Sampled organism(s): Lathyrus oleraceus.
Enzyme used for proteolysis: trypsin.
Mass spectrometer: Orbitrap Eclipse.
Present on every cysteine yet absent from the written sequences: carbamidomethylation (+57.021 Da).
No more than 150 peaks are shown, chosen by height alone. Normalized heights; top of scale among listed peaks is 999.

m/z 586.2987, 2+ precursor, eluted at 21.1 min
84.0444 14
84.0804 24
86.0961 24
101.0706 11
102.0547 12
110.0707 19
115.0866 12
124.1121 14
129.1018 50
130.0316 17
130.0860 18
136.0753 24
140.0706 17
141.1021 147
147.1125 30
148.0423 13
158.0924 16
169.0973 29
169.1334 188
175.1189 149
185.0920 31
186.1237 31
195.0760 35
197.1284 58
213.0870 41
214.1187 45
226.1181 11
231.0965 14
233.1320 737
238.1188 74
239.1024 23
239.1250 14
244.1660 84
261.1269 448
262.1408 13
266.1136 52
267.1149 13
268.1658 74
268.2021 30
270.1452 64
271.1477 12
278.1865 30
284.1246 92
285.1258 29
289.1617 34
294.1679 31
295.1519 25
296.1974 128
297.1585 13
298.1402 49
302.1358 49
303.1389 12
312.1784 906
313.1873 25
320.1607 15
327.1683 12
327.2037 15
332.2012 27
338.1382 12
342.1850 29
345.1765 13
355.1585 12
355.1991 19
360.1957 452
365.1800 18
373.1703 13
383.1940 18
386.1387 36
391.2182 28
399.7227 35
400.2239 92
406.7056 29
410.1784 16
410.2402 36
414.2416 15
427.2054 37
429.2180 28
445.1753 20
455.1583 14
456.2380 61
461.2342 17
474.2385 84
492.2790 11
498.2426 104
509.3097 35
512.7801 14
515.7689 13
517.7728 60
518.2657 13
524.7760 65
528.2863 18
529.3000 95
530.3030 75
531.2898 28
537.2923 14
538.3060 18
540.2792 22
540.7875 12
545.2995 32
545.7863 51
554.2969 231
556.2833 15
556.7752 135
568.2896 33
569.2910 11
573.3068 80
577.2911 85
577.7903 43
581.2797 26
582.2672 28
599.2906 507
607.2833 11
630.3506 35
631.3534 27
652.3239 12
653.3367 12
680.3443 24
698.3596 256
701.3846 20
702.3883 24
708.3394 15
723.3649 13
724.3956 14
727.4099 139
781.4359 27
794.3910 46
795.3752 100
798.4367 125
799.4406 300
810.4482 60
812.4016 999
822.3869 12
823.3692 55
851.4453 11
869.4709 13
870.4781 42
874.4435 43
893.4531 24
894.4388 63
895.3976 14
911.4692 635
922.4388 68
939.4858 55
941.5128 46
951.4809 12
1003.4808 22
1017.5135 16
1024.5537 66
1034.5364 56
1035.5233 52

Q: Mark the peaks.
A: y1 (175.1189), y2 (312.1784), y3 (427.2054), y4 (498.2426), y5 (599.2906), y6 (698.3596), y7 (812.4016), y7²⁺ (406.7056), y8 (911.4692), y8²⁺ (456.2380), y9 (1024.5537), y9²⁺ (512.7801), b2 (261.1269), b3 (360.1957), b4 (474.2385), b5 (573.3068), y1-NH3 (158.0924), y2-H2O (294.1679), y2-NH3 (295.1519), y3-NH3 (410.1784), y5-H2O (581.2797), y5-NH3 (582.2672), y6-H2O (680.3443), y7-H2O (794.3910), y7-NH3 (795.3752), y8-H2O (893.4531), y8-NH3 (894.4388), b2-CH4SO (197.1284), b3-CH4SO (296.1974), b3-H2O (342.1850), b4-CH4SO (410.2402), b5-CH4SO (509.3097), b5-NH3 (556.2833), a2 (233.1320), a3 (332.2012), prec-CH4SO²⁺ (554.2969), prec-H2O²⁺ (577.2911), int VN-CO (186.1237), int VN (214.1187), int VNV (313.1873), int LVN (327.2037), imm(L/I) (86.0961), imm(H) (110.0707), prec-H2O²⁺ M+1 (577.7903)

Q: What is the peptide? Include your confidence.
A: M(ox)LVNVTADHR
Est. probability: 99%
Other possibilities: -

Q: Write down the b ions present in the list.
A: b2, b3, b4 and b5.

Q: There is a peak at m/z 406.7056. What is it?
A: The peak at m/z 406.7056 is assigned to y7²⁺, which represents the last 7 residues (NVTADHR), charge 2+.

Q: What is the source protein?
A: Dihydrolipoamide acetyltransferase component of pyruvate dehydrogenase complex (KIW84_066128, A0A9D4WGX6, Pisum sativum), residues 447 to 456.